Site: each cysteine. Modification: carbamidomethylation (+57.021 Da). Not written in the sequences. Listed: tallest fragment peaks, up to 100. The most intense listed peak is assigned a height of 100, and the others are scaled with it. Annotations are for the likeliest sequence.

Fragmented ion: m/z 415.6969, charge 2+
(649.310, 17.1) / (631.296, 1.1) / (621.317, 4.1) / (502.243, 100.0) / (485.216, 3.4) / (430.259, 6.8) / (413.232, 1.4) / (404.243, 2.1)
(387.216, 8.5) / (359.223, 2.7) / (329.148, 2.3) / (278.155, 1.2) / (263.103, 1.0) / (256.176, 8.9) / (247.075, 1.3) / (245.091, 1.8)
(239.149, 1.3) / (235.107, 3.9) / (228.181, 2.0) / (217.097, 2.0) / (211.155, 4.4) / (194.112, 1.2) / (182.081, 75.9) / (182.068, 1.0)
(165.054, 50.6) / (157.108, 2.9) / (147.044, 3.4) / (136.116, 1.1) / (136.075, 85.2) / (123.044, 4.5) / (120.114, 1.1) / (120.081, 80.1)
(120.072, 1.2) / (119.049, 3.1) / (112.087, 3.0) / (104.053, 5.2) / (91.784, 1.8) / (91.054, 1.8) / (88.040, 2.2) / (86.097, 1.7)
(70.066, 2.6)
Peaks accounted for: y4 502.243, y5 +E 631.296, b3 +AQE 329.148, y4-NH3 485.216, M immonium 104.053
Leading candidate: AQEM[+15.9949]AHK
Probability: 0.45
Next best: anything else, probability 0.55

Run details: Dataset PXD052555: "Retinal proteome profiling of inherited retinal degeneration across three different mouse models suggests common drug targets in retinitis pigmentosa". The sample comes from Mus musculus. Frozen retinas ground in liquid nitrogen, lysed in SDC buffer, reduced with TCEP, alkylated with chloroacetamide, digested with Lys-C and trypsin, desalted on C18; label-free DDA LC-MS/MS on Q Exactive, MaxQuant/MaxLFQ quantification. Sample conditions: material: retina; genotype: Pde6b rd10 homozygous; health: retinitis pigmentosa model; time: postnatal day 38; setting: dark rearing to postnatal day 28, then cyclic light rearing for 9 days; sex: male. Proteins were subjected to digestion with trypsin. Fragmentation: HCD; instrument: Q Exactive.